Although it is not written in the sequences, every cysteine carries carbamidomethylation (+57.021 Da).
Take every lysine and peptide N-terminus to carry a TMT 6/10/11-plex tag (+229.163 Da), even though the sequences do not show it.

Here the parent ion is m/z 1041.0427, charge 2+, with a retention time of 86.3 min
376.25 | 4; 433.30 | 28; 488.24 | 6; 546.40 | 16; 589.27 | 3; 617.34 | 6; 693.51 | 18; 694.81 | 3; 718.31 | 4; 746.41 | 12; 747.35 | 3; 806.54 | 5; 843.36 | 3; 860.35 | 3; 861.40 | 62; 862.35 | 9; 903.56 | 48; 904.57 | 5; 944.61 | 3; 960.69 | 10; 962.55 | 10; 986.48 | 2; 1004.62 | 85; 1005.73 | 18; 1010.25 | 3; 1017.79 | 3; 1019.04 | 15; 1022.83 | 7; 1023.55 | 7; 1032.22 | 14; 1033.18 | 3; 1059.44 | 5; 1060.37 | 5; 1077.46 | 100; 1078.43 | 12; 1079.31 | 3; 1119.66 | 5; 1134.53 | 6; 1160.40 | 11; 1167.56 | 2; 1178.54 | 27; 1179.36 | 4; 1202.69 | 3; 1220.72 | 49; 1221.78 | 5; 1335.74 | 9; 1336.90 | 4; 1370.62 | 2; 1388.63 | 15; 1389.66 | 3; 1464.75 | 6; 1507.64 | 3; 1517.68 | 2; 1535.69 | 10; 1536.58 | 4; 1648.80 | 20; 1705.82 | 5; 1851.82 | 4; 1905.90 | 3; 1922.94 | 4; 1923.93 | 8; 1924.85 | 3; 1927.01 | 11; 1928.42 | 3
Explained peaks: y1+ = 376.25; y2+ = 433.30; b3+ = 488.24; y3+ = 546.40; a4+ = 589.27; b4+ = 617.34; y4+ = 693.51; a5+ = 718.31; b5+ = 746.41; b5+ M+1 = 747.35; y5+ = 806.54; b6-H2O+ = 843.36; b6+ = 861.40; b6+ M+1 = 862.35; y6+ = 903.56; y6+ M+1 = 904.57; b7+ = 962.55; y7+ = 1004.62; y7+ M+1 = 1005.73; prec-H2O++ = 1032.22; b8-H2O+ = 1059.44; b8+ = 1077.46; b8+ M+1 = 1078.43; y8+ = 1119.66; b9-H2O+ = 1160.40; b9+ = 1178.54; b9+ M+1 = 1179.36; y9-H2O+ = 1202.69; y9+ = 1220.72; y9+ M+1 = 1221.78; y10+ = 1335.74; y10+ M+1 = 1336.90; b11-H2O+ = 1370.62; b11+ = 1388.63; b11+ M+1 = 1389.66; y11+ = 1464.75; a12+ = 1507.64; b12-H2O+ = 1517.68; b12+ = 1535.69; b12+ M+1 = 1536.58; b13+ = 1648.80; b14+ = 1705.82
Call: GSNEEDTDTPLFIGK (99%)
Modified residues: only the fixed ones | Chemical formula: C85[13C]8H147N19[15N]2O32 | Calculated mass: 2080.0730 Da | Explained intensity: 86% | Cleavages seen: 12 of 14 | Taxon: Homo sapiens | Neutral mass: 2080.071 Da | Stretches of unproven order: G1-N3

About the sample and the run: Sample: Homo sapiens. Recorded for this sample: fraction: 18. The digest was prepared with trypsin. Instrument used: Orbitrap Fusion Lumos. Fragmentation used: CID. The fragment scans are low resolution (about ±0.5 m/z).